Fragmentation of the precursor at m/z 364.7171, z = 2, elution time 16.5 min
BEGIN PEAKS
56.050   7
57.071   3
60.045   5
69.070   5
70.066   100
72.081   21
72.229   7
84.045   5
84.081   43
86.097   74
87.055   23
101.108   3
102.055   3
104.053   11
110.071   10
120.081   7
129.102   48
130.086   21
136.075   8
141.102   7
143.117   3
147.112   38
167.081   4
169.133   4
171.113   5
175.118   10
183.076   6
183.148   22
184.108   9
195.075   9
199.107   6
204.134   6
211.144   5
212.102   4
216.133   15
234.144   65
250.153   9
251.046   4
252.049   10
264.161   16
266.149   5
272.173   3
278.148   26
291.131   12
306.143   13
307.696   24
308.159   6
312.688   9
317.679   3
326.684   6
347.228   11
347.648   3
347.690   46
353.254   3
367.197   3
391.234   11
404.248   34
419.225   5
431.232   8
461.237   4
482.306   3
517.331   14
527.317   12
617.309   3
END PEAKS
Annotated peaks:
147.112,y1+
234.144,y2+
347.228,y3+
404.248,y4+
517.331,y5+
307.696,y6++
212.102,b2+
129.102,y1-H2O+
130.086,y1-NH3+
216.133,y2-H2O+
195.075,b2-NH3+
308.159,b3-NH3+
87.055,a1+
184.108,a2+
143.117,internal-IG-CO
171.113,internal-IG
183.148,internal-PI-CO
211.144,internal-PI
60.045,immonium S
70.066,immonium P
84.081,immonium K-NH3
86.097,immonium L/I
101.108,immonium K
Best match: NPIGLSK
ID confidence: 0.99
Other contenders: n/a
Elemental formula: C32H57N9O10; Calculated mass: 727.4228 Da; Matched intensity: 62%; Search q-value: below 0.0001; Protein match: Putative Cytochrome c (NITMOv2_0738, A0A0K2G8I9); Organism: Nitrospira moscoviensis; Measured neutral mass: 727.420 Da; Order not shown by the fragments: none

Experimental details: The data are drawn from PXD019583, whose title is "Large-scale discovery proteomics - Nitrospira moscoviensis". Source organism: Nitrospira moscoviensis. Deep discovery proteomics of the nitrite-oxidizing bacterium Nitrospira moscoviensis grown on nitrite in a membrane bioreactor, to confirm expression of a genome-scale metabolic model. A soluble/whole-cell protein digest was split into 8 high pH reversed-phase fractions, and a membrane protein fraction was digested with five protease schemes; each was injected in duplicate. Conditions of this sample: run type: fraction series; strain: M-1; genome: NZ_CP011801.1; material: cells; medium: NOB mineral salts medium with nitrite; setting: membrane bioreactor, steady state; extract: soluble protein fraction, high pH reversed-phase fractionated; fraction: high pH fraction 8. The digest was prepared with trypsin. The instrument in this experiment was Q Exactive.